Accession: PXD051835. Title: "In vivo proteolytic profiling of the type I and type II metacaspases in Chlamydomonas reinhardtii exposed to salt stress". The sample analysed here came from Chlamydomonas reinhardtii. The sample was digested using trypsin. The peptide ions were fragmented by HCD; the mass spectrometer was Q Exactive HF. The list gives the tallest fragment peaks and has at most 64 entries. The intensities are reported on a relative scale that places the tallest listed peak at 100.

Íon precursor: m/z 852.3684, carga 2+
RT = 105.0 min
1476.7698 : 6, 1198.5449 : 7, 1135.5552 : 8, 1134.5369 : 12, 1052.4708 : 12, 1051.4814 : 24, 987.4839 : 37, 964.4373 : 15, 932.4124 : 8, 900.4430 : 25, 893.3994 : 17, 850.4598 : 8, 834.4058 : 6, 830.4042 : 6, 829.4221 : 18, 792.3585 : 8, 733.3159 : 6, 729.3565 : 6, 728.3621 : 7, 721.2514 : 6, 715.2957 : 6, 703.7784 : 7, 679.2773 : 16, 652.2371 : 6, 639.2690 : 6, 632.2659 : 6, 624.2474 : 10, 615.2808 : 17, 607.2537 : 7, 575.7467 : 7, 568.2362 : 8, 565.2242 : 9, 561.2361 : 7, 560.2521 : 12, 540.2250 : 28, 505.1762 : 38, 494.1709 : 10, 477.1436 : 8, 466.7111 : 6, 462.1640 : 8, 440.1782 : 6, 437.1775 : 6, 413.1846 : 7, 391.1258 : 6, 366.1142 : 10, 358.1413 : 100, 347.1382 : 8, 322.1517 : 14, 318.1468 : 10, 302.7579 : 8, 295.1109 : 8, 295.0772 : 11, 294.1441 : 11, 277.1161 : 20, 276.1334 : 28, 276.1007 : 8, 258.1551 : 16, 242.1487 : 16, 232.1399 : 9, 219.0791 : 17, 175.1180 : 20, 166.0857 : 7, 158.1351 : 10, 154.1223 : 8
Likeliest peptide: QVM(+15.99)MFSATLNQDM(+15.99)R (moderate); QVMM(+15.99)FSATLNQDM(+15.99)R (very low)
These differ only in where the modification sits.
Interpreted peaks for the leading candidate:
y(1)	175.1180
y(2)-CH4SO	258.1551
y(2)	322.1517
b(3)-NH3	358.1413
internal-QDM(+15.99)	391.1258
y(3)	437.1775
y(5)-CH4SO	615.2808
y(5)	679.2773
y(6)-CH4SO	728.3621
y(6)	792.3585
y(7)	893.3994
y(8)-CH4SO	900.4430
y(8)	964.4373
y(9)-CH4SO	987.4839
y(9)	1051.4814
y(10)-CH4SO	1134.5369
y(10)	1198.5449